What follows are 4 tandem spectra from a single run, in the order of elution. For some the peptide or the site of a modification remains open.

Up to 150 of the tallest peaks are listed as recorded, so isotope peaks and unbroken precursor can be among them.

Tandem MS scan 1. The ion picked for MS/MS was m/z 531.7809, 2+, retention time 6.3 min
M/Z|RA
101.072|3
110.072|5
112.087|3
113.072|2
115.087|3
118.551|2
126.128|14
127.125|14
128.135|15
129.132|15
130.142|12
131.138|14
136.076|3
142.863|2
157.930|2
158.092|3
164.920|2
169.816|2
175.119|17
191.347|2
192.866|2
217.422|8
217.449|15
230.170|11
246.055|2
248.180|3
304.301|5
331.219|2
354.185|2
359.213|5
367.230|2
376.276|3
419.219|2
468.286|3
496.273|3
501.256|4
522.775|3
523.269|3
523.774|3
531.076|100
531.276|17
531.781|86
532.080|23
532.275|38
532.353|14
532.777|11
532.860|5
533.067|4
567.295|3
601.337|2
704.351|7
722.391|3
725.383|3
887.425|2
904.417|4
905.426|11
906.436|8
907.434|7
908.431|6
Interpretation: [+229.1629]-EHAGTYR
Confidence in the match: 0.50
Observed mass: 1061.547 Da
Assigned peaks:
- H immonium, 110.072
- R-NH3 immonium, 112.087
- reporter, 126.128
- reporter, 127.125
- reporter, 128.135
- reporter, 129.132
- reporter, 130.142
- reporter, 131.138
- Y immonium, 136.076
- y1-NH3, 158.092
- y1, 175.119
- intact tag, 230.170
- a1, 331.219
- b5-H2O 2+, 354.185
- b1, 359.213
- a2, 468.286
- b2, 496.273
- prec-H2O 2+, 522.775
- prec-NH3 2+, 523.269
- prec-NH3 2+ M+1, 523.774
- prec 2+, 531.781
- y5, 567.295
- y6, 704.351
- b5, 725.383

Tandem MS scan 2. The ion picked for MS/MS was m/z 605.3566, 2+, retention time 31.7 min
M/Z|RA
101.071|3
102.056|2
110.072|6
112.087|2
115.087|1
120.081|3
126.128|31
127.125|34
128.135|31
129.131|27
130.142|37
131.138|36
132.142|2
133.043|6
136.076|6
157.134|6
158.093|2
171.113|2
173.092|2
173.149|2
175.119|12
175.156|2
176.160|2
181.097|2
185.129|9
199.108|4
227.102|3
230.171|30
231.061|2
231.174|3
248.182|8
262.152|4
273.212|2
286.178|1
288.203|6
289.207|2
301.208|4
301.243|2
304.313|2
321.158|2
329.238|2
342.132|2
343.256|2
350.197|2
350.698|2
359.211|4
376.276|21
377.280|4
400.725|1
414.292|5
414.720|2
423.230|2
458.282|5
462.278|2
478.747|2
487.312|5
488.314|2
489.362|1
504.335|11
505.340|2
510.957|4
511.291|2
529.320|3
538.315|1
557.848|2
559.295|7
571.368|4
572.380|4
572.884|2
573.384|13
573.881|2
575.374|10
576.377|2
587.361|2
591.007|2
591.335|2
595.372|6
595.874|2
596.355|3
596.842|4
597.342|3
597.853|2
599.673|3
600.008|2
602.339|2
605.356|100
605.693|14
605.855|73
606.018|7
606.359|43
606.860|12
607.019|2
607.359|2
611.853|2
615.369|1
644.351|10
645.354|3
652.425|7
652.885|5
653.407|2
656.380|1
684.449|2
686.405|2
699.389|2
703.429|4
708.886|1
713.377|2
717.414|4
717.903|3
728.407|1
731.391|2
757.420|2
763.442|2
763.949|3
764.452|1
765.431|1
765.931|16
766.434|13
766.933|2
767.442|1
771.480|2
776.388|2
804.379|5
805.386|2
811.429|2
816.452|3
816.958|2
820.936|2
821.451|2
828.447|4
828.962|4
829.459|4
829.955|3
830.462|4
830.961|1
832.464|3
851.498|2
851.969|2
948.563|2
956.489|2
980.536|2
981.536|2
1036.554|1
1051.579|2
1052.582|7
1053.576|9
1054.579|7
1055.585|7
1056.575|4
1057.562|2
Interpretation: [+229.1629]-EVIISTYR
Confidence in the match: 0.75
Observed mass: 1208.699 Da
Assigned peaks:
- E immonium, 102.056
- R-NH3 immonium, 112.087
- reporter, 126.128
- reporter, 127.125
- reporter, 128.135
- reporter, 129.131
- reporter, 130.142
- reporter, 131.138
- reporter M+1, 132.142
- Y immonium, 136.076
- y1-NH3, 158.093
- y1, 175.119
- intact tag, 230.171
- intact tag M+1, 231.174
- y2-NH3, 321.158
- b1, 359.211
- b2, 458.282
- b3, 571.368
- prec-H2O 2+, 596.355
- prec-NH3 2+, 596.842
- prec-NH3 2+ M+1, 597.342
- prec 2+, 605.356
- prec 2+ M+1, 605.855
- prec 2+ M+2, 606.359
- prec 2+ M+3, 606.860
- b4, 684.449
- b5, 771.480
- y7, 851.498

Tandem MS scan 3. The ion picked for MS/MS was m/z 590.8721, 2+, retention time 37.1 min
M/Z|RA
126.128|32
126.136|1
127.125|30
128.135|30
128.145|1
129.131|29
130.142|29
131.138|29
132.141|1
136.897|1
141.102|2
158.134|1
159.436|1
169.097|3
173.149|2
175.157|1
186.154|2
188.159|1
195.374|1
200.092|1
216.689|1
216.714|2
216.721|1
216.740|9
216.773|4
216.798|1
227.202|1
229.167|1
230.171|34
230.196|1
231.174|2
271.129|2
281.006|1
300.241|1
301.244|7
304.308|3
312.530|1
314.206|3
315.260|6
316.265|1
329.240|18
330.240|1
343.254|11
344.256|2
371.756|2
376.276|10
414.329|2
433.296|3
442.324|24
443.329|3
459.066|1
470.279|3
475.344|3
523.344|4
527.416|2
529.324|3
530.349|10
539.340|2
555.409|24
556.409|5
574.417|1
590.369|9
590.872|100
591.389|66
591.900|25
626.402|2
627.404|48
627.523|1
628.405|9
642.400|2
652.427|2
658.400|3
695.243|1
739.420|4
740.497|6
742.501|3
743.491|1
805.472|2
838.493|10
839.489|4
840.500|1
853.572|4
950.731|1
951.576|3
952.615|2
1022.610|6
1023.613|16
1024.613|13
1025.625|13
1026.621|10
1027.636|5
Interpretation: no confident match
Observed mass: 1179.730 Da

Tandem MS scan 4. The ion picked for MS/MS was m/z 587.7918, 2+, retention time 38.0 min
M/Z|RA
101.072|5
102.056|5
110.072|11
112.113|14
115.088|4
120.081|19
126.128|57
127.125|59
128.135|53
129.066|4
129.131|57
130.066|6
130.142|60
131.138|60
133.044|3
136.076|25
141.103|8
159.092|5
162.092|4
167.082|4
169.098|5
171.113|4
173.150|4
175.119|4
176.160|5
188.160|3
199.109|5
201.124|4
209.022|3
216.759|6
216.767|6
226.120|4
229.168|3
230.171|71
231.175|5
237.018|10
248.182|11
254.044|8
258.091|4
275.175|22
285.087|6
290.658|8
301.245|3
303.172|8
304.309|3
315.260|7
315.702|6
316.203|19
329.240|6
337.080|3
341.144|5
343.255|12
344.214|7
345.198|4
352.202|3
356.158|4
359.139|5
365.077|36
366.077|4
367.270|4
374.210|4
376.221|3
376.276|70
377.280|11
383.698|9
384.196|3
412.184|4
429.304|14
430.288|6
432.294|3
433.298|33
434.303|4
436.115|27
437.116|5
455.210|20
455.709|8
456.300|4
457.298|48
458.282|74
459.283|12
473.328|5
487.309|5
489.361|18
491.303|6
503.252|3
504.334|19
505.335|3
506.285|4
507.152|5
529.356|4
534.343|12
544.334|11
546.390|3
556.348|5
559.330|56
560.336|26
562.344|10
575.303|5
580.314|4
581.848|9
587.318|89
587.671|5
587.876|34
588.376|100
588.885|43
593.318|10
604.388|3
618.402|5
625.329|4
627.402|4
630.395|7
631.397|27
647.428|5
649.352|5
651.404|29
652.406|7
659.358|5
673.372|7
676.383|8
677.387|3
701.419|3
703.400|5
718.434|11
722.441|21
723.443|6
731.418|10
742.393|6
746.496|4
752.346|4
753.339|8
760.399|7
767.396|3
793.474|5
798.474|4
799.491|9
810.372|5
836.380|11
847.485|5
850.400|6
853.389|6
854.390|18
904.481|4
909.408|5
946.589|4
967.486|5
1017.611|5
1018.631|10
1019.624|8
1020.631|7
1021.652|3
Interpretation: unassigned
Observed mass: 1173.569 Da

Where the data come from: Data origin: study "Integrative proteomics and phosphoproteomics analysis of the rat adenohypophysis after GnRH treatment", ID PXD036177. Source organism: Rattus norvegicus. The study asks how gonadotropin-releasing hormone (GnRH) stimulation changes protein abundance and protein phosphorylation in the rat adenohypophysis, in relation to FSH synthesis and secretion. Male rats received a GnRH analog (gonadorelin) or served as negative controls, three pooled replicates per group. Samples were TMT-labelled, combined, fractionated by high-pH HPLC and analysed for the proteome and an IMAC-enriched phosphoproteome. Conditions of this sample: material: adenohypophysis; multiplexed conditions: negative control and GnRH (gonadorelin) treated. Digestion enzyme: trypsin. Tandem mass spectra were obtained on Q Exactive HF by means of HCD fragmentation.